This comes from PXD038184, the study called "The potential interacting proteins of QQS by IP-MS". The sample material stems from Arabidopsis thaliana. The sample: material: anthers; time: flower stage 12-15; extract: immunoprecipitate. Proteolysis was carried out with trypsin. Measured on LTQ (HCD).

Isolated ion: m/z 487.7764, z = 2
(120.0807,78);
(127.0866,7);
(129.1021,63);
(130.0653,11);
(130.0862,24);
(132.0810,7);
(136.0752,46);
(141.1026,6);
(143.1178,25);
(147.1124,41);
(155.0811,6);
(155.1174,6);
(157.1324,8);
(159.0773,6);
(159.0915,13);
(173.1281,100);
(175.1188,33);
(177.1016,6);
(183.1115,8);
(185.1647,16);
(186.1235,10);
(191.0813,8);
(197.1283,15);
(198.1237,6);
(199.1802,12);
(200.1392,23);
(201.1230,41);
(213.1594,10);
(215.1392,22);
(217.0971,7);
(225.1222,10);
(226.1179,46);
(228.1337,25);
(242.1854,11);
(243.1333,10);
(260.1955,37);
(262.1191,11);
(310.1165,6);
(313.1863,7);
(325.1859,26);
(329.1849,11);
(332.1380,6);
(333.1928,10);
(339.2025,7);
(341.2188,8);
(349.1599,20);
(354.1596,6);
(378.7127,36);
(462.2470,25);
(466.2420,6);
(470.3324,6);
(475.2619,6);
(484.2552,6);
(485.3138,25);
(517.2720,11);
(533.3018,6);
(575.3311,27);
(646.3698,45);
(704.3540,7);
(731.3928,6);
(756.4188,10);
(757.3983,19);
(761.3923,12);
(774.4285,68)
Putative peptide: TVQALLC[+71.0371]R (prob. 0.90)
Modifications: propionamide on C7
Calculated mass: 973.5379 Da
Precursor error: +0.4 ppm
Intensity explained: 33%
Protein match: ATP synthase protein MI25 (ATP4, Q04613)
Position in protein: 119-126
Order not shown by the fragments: T1-V2
Fragment ions: 173.1281 -> a2; 175.1188 -> y1; 183.1115 -> b2-H2O; 201.1230 -> b2; 313.1863 -> internal QAL; 329.1849 -> b3; 332.1380 -> y2-NH3; 349.1599 -> y2; 462.2470 -> y3; 575.3311 -> y4; 646.3698 -> y5; 757.3983 -> y6-NH3; 774.4285 -> y6